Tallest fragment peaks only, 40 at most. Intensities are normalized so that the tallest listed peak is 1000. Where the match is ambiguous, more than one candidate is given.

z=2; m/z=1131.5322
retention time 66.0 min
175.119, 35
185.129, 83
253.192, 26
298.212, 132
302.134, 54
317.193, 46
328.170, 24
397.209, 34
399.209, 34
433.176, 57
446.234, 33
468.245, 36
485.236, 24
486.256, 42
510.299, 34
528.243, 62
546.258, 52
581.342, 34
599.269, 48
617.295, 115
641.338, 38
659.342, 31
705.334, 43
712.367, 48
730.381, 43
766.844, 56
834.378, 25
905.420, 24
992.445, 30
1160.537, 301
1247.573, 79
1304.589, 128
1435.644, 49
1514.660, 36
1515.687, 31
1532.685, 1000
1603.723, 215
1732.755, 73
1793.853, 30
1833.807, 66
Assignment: IALMTEAPMGSPASAEC[+57.0215]VEAAR, 0.99
Modified residues: carbamidomethylation on C17
Molecular formula: C93H156N26O33S3
Matched intensity: 81%
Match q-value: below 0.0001
From protein: Amidase family protein (MXAN_2852, Q1D8G0)
Organism: Myxococcus xanthus
Neutral mass: 2261.050 Da
Order taken from the database: I1-A2, P12-A13, C17-V18
Assignments: 175.119 y1, 185.129 b2, 298.212 b3, 302.134 internal TEA, 317.193 y3, 433.176 internal MTEA, 446.234 y4, 641.338 b6-H2O, 659.342 b6, 705.334 y6, 712.367 b7-H2O, 730.381 b7, 766.844 y15²⁺, 834.378 y7, 905.420 y8, 992.445 y9, 1160.537 y11, 1247.573 y12, 1304.589 y13, 1435.644 y14, 1514.660 y15-H2O, 1532.685 y15, 1603.723 y16, 1732.755 y17, 1833.807 y18

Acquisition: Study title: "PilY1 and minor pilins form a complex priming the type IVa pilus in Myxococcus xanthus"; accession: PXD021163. Material from Myxococcus xanthus DK 1622 was analysed. Recorded for this sample: strain: DK1622 derivative. Digestion enzyme: trypsin. The instrument was Q Exactive.